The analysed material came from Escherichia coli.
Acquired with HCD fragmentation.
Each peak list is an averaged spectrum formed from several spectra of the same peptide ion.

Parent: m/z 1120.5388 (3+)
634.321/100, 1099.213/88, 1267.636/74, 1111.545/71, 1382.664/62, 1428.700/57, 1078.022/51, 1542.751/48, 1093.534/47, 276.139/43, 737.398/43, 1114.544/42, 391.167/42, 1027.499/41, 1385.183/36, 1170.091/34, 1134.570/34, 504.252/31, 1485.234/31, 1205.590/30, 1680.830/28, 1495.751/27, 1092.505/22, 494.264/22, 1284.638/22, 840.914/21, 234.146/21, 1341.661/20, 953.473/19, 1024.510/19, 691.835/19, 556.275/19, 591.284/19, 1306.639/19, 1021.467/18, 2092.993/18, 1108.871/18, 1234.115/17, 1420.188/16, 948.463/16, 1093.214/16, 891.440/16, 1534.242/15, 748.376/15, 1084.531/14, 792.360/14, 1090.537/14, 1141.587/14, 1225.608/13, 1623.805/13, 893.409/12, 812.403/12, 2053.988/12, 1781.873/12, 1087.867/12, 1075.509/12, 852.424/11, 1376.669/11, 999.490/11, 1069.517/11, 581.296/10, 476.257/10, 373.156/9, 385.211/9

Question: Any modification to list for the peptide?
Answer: Yes, modified as follows: oxidation on M1.

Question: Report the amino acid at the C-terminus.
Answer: K, that is, lysine.

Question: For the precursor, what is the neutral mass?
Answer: That works out to 3358.595 Da: (m/z − 1.00728) × 3.

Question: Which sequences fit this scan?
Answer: M[+15.9949]KDLSSNTQALTGTNTGGAIDGVSATDRSPYSK (0.99)

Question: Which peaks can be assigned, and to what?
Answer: y12^2 = 634.321 | p-64^3 = 1099.213 | y12 = 1267.636 | y10 = 1111.545 | y13 = 1382.664 | y29^2 = 1428.700 | y22^2 = 1078.022 | y31^2 = 1542.751 | y10-18 = 1093.534 | b2 = 276.139 | y6 = 737.398 | p-18^3 = 1114.544 | b3 = 391.167 | y21^2 = 1027.499 | y28^2 = 1385.183 | y24^2 = 1170.091 | y23^2 = 1134.570 | b4 = 504.252 | y30^2 = 1485.234 | b11 = 1205.590 | y17 = 1680.830 | y14 = 1495.751 | b10 = 1092.505 | y4 = 494.264 | y26^2 = 1284.638 | y17^2 = 840.914 | y2 = 234.146 | y27^2 = 1341.661 | y8 = 953.473 | y9 = 1024.510 | y13^2 = 691.835 | y10^2 = 556.275 | b5 = 591.284 | b12 = 1306.639 | b9 = 1021.467 | b21 = 2092.993 | y25^2 = 1234.115 | y29-17^2 = 1420.188 | y19^2 = 948.463 | y18^2 = 891.440 | y31-17^2 = 1534.242 | y14^2 = 748.376 | b7 = 792.360 | b11-64 = 1141.587 | y25-17^2 = 1225.608 | y16 = 1623.805 | b8 = 893.409 | y16^2 = 812.403 | y21 = 2053.988 | y18 = 1781.873 | b22^2 = 1075.509 | y7 = 852.424 | y28-17^2 = 1376.669 | y22-17^2 = 1069.517 | y5 = 581.296 | y4-18 = 476.257 | b3-18 = 373.156 | internal-IDGV = 385.211

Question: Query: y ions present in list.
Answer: y2, y4, y5, y6, y7, y8, y9, y10, y12, y13, y14, y16, y17, y18, y19, y21, y22, y23, y24, y25, y26, y27, y28, y29, y30 and y31.

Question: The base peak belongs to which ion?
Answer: m/z: 634.321 | Ion: y12^2 | Description: the last 12 residues (GVSATDRSPYSK), charge 2+